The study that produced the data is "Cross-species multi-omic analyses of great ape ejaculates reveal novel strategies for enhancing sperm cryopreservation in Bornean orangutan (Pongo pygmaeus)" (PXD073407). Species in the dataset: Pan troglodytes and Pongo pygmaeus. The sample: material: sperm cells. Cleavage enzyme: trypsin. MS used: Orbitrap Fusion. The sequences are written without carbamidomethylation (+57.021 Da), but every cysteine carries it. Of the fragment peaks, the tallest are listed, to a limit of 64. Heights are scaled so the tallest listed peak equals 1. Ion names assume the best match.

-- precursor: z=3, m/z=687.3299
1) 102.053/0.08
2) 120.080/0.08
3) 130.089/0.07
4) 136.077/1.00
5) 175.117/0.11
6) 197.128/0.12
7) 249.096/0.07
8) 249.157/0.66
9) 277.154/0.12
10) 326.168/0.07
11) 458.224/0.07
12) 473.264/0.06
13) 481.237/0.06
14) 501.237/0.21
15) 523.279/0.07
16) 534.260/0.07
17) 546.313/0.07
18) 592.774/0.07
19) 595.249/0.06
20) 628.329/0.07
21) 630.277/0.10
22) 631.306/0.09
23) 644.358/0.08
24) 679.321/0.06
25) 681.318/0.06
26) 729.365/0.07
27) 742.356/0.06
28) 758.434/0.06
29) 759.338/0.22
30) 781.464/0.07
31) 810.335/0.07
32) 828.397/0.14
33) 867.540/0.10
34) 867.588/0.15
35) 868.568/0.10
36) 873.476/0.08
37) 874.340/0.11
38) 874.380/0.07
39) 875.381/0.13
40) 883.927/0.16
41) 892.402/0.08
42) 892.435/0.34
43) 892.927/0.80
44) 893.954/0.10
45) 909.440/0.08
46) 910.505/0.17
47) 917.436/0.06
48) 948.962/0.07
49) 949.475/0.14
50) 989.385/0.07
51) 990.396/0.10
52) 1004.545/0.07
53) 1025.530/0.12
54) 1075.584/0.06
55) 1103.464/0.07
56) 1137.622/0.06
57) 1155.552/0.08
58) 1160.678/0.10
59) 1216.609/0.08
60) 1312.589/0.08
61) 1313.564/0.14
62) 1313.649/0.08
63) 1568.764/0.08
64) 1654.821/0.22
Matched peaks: 136.077 [Y immonium] | 249.157 [a(2)] | 892.435 [y(14)²⁺] | 1654.821 [y(13)] | 759.338 [y(5)] | 501.237 [y(3)] | 883.927 [y(14)-NH3²⁺] | 277.154 [b(2)] | 874.340 [y(6)] | 175.117 [y(1)] | 630.277 [y(4)] | 102.053 [E immonium] | 1312.589 [y(10)] | 948.962 [y(15)²⁺] | 989.385 [y(7)] | 681.318 [p-H2O³⁺]
Candidate: YLESVRPLLDDEEYYR
Posterior probability: 99%
Next best: none
Modified residues: none; Elemental formula: C93H138N22O31; Monoisotopic mass: 2058.9898 Da; Intensity explained: 43%; Order taken from the database: S4-R6, P7-L9